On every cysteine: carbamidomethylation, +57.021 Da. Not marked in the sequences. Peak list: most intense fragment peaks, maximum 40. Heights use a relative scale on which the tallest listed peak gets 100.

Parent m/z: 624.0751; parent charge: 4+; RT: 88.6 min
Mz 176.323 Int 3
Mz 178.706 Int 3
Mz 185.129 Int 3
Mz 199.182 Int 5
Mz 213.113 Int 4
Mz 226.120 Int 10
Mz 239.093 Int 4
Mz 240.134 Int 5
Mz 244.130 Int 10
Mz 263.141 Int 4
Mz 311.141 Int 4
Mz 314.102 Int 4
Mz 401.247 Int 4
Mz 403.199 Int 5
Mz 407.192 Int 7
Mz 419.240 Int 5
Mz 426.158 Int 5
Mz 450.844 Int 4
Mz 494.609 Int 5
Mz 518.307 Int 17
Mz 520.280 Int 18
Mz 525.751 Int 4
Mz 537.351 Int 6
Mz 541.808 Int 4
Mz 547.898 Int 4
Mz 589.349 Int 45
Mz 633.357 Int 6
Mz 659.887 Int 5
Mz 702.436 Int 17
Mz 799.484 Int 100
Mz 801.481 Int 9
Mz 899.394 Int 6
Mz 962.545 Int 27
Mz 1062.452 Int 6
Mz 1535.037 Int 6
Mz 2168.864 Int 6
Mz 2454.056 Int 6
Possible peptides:
1. EKYDTDFYILDKYPLAVRPF (confidence 99%)
Elemental formula: C120H173N25O33 | Calculated mass: 2492.2628 Da | Mass error: +3.4 ppm | Share of listed intensity explained: 75% | Species: Homo sapiens | Neutral mass: 2492.271 Da
Peak identities: 185.13 is internal-LA | 240.13 is b2-H2O | 244.13 is internal-DK | 263.14 is y2 | 311.14 is internal-FY | 403.20 is b3-H2O | 407.19 is internal-KYD | 419.24 is y3 | 518.31 is y4 | 520.28 is internal-LDKY | 537.35 is internal-PLAVR | 589.35 is y5 | 659.89 is y11++ | 702.44 is y6 | 799.48 is y7 | 899.39 is b7 | 962.55 is y8 | 1062.45 is b8

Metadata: Organism(s): Homo sapiens. Sample conditions: material: cultured colon cancer cells; method: Q Exactive LC-MS/MS. Ion dissociation was performed by HCD.